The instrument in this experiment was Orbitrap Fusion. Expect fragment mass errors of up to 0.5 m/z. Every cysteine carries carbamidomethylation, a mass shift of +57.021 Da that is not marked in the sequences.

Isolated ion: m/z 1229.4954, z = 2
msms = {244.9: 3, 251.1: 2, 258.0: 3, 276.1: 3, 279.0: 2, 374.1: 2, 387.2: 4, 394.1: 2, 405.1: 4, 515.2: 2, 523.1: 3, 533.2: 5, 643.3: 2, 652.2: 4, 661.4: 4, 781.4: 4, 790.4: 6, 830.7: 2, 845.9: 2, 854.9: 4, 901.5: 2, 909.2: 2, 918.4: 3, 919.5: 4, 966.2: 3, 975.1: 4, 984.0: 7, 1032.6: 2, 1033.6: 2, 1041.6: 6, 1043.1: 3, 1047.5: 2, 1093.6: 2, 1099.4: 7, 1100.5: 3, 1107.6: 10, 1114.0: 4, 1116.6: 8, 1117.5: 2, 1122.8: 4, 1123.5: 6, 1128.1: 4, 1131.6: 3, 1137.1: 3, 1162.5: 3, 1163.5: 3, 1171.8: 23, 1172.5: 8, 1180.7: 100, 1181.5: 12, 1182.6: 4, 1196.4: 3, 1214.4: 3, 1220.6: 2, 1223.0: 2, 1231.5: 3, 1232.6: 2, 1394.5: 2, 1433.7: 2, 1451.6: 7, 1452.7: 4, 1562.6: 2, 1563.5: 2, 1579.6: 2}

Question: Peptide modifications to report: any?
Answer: Yes. What should be reported: phosphorylation on S11.

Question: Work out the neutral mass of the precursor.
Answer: 2456.976 Da, i.e. (m/z − 1.00728) × 2.

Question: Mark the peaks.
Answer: 276.1 y2, 405.1 y3, 533.2 y4, 661.4 y5, 790.4 y6, 918.4 y7, 1047.5 y8, 1171.8 y18 2+, 279.0 b2, 394.1 b3, 523.1 b4, 652.2 b5, 966.2 b8, 387.2 y3-H2O, 515.2 y4-H2O, 901.5 y7-NH3, 1116.6 y9-H3PO4, 1231.5 y10-H3PO4, 1451.6 y12-H3PO4, 854.9 y14-H3PO4 2+, 919.5 y15-H3PO4 2+, 984.0 y16-H3PO4 2+, 1041.6 y17-H3PO4 2+, 1107.6 b18-H3PO4 2+, 251.1 a2, 1180.7 precursor-H3PO4 2+, 1117.5 y9-H3PO4 isotope, 1232.6 y10-H3PO4 isotope, 1452.7 y12-H3PO4 isotope

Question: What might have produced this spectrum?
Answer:
1) DYDEEEQGYDS(+79.97)EKEKKEEK (0.99)

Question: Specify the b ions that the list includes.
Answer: b2, b3, b4, b5 and b8.

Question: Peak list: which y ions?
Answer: y2, y3, y4, y5, y6, y7, y8 and y18.

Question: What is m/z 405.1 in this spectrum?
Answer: That peak, m/z 405.1, is y3: the last 3 residues (EEK), charge 1+.